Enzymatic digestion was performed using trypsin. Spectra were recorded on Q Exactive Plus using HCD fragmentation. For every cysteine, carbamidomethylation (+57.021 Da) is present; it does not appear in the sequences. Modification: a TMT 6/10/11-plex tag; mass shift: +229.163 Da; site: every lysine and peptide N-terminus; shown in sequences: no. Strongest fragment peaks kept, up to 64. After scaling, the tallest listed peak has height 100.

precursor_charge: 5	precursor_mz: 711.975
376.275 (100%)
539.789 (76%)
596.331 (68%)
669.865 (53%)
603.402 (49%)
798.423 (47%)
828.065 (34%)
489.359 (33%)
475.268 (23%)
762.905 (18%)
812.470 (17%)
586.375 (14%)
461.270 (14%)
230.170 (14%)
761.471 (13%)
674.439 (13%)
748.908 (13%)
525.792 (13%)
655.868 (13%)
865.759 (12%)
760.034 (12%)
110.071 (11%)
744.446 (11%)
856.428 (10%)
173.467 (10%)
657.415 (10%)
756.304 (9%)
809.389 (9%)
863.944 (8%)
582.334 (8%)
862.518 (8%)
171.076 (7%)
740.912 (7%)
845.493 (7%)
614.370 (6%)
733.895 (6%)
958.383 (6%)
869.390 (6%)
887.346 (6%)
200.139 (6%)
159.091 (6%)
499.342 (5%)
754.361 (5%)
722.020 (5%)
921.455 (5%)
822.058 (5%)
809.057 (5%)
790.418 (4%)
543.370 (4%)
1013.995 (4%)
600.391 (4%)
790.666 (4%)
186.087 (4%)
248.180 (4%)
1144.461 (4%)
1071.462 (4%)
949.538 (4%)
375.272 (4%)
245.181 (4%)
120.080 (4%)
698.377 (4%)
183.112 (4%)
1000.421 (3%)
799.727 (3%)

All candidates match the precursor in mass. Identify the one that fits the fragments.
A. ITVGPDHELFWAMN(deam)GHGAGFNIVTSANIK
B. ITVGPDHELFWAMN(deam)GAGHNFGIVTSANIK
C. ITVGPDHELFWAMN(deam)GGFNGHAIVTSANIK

(B)
Totals of matched b and y ions: 22 for A, 25 for B and 21 for C.

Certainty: 95%
Identified fragments: 110.07 [imm(H)], 120.08 [imm(F)], 159.09 [imm(W)], 186.09 [AN internal], 230.17 [tag ion], 245.18 [y2²⁺], 376.28 [y1], 475.27 [b7²⁺], 489.36 [y2], 539.79 [b8²⁺], 543.37 [b3], 586.38 [y3-NH3], 596.33 [b9²⁺], 600.39 [b4], 603.40 [y3], 657.42 [y4-NH3], 669.87 [b10²⁺], 674.44 [y4], 722.02 [b18³⁺], 744.45 [y5-NH3], 760.03 [b19³⁺], 761.47 [y5], 762.91 [b11²⁺], 798.42 [b12²⁺], 809.06 [b20³⁺], 809.39 [b20³⁺ isotope], 812.47 [b6], 828.07 [b21³⁺], 845.49 [y6-NH3], 862.52 [y6], 863.94 [b13²⁺], 865.76 [b22³⁺], 921.46 [b14²⁺], 949.54 [b7], 1014.00 [b17²⁺]